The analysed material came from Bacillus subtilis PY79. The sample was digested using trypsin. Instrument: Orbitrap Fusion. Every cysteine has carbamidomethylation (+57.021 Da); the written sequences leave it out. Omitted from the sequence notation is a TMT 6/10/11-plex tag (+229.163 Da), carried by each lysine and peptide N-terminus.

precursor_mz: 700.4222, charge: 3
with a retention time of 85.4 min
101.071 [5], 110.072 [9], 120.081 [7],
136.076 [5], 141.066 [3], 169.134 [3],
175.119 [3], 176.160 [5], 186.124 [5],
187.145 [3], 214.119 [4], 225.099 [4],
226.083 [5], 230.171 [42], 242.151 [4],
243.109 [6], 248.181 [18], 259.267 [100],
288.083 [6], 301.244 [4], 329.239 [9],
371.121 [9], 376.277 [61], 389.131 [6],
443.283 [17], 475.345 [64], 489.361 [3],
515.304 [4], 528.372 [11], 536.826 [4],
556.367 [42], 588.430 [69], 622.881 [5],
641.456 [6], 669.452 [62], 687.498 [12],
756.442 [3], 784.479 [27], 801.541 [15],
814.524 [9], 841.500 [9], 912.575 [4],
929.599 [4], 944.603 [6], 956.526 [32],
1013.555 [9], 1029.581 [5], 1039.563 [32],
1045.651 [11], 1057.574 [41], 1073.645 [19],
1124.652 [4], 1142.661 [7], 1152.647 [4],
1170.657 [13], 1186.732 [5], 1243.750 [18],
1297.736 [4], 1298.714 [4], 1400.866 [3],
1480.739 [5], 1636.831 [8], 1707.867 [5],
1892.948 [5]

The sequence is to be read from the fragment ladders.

The precursor ion (m/z 700.4222, charge 3+) has a neutral mass of 2098.245 Da.

y-ion ladder, read starting at the C-terminus, from H2O plus a proton (19.018):
y1 376.277: +357.259 = K(+229.16)
y2 475.345: +99.068 = V
y3 588.430: +113.085 = L/I
y4 687.498: +99.068 = V
y5 801.541: +114.043 = N
y6 929.599: +128.058 = Q
Delta (MH+ - last y): 1169.65 = residues not identified by this step

Start at 1.007 (a proton) and follow the b series from the N-terminus:
b1 329.239: +328.232 = V with the terminal +229.16
b2 443.283: +114.044 = N
b3 556.367: +113.084 = L/I
b4 669.452: +113.085 = L/I
b5 784.479: +115.027 = maybe D
b6 841.500: +57.021 = G
b7 956.526: +115.026 = D
b8 1057.574: +101.048 = T
b9 1170.657: +113.083 = L/I
b10 1298.714: +128.057 = Q

Combined: VNLL<gap 115.027>GDTLQNVLVK. These steps give only the mass of each gap. L stands for leucine or isoleucine, which have the same mass.

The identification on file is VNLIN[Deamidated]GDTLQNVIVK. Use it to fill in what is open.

115.027 = N[Deamidated] (calculated 115.027)
The peptide's calculated mass is 2098.240 Da.

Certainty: 99%
Ion assignments:
  588.430 y3
  475.345 y2
  669.452 b4
  376.277 y1
  556.367 b3
  230.171 tag ion
  1057.574 b8
  956.526 b7
  1039.563 b8-H2O
  784.479 b5
  443.283 b2
  801.541 y5
  1170.657 b9
  687.498 y4
  528.372 a3
  329.239 b1
  841.500 b6
  1142.661 a9
  288.083 internal-N[Deamidated]GD
  243.109 internal-QN
  389.131 internal-N[Deamidated]GDT
  641.456 a4
  1029.581 a8
  186.124 internal-NV-CO
  101.071 immonium Q
  242.151 internal-LQ
  1152.647 b9-H2O
  214.119 internal-NV
  929.599 y6
  301.244 a1
  912.575 y6-NH3
  515.304 y12+++
  1298.714 b10